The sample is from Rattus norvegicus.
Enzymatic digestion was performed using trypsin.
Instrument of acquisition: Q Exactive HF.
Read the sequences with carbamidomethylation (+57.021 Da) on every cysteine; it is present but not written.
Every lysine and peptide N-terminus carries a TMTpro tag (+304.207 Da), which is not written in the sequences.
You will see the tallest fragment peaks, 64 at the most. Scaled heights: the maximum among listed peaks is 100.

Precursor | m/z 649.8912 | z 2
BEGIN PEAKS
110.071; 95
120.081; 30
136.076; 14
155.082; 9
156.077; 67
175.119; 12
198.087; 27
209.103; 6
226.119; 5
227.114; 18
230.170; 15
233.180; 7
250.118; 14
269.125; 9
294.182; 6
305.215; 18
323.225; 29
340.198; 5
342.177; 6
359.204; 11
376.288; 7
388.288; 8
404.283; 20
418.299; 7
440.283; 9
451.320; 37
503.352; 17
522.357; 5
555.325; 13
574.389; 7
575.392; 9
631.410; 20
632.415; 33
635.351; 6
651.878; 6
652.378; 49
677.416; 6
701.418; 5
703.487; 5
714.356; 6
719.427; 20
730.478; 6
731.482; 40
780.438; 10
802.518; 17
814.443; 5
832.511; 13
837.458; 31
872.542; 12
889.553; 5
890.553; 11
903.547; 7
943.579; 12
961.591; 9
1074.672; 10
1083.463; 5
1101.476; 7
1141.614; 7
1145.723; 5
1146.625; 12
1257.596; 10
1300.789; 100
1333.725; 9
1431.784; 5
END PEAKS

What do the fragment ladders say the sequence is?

Precursor neutral mass is 1297.768 Da (m/z 649.8912, charge state 2+).

Reading the y ions from the C-terminus, with water plus a proton (19.018) as the start:
y1 156.077: +137.059 = H
y2 227.114: +71.037 = A
y3 340.198: +113.084 = L/I
Between the last y ion and the whole peptide (MH+): 958.58 = a stretch that the mass alone does not identify

b ladder, starting at 1.007 for a proton, read from the N-terminus:
b1 404.283: +403.276 = V with the terminal +304.21
b2 503.352: +99.069 = V
b3 574.389: +71.037 = A
b4 631.410: +57.021 = G
b5 730.478: +99.068 = V

Joining the ladders at b 730.478 and y 340.198: 229.11 = a gap (could be Q + T, in either order)

Reading, N- to C-terminus: VVAGV[229.11 Da]LAH (unresolved stretches are given as masses). Any L could be I.

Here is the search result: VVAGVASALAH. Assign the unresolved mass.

- ASA: calculated 229.106, observed 229.11
Total: 1297.768 Da calculated, 1297.768 Da from the precursor.

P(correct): 0.99
Matched peaks:
  110.07 imm. H
  156.08 y1
  404.28 b1
  631.41 b4
  305.22 whole tag
  227.11 y2
  503.35 b2
  574.39 b3
  376.29 a1
  209.10 y2-H2O
  730.48 b5
  340.20 y3